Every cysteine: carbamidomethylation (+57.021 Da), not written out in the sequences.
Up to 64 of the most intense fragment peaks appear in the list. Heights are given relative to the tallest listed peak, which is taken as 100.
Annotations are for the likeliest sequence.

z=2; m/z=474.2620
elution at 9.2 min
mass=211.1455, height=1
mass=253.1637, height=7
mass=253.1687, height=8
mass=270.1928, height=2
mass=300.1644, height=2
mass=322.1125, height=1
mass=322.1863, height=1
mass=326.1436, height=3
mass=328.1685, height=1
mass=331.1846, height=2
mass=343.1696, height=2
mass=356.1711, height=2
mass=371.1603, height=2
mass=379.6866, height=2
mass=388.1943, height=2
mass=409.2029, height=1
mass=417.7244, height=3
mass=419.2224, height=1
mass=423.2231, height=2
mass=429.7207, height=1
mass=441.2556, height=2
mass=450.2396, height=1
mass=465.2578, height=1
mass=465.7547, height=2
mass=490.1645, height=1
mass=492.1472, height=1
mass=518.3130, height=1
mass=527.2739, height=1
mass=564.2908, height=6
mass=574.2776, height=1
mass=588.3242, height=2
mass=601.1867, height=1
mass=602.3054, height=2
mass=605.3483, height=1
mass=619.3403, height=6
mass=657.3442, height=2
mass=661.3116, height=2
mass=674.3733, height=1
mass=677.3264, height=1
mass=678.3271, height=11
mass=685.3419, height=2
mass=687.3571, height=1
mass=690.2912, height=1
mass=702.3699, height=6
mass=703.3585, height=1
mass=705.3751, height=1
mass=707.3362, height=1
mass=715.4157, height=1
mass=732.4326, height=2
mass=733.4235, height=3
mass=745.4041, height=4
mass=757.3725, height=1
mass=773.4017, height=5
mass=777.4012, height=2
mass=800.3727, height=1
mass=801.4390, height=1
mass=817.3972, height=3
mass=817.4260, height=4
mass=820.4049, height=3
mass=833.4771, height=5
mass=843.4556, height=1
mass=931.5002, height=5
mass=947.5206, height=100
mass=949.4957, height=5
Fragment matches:
947.5206,precursor
678.3271,y6
253.1637,b2-NH3
702.3699,b6
564.2908,y5
773.4017,b7
417.7244,y7++
817.3972,y7-NH3
465.7547,precursor-NH3++
441.2556,b4
270.1928,b2
343.1696,y3-NH3
685.3419,b6-NH3
661.3116,y6-NH3
588.3242,b5
465.2578,precursor-H2O++
674.3733,a6
409.2029,y7-NH3++
Suggested sequence: IRNGFNAR
Reliability: 99%
Alternative assignments: none found
Theoretical neutral mass: 946.5097 Da
Error: -0.3 ppm
Intensity explained: 62%
Bond coverage: 7 of 7
Protein match: Outer membrane receptor for ferrienterochelin and colicins (SAMN05444388_102341, A0A1M5J1B1)
Measured neutral mass: 946.509 Da
Stretches of unproven order: none

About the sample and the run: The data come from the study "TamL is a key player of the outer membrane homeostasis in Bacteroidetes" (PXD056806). Source organism: Flavobacterium johnsoniae. Sample conditions: medium: CYE medium. Proteins were digested with trypsin. Source instrument: timsTOF Pro.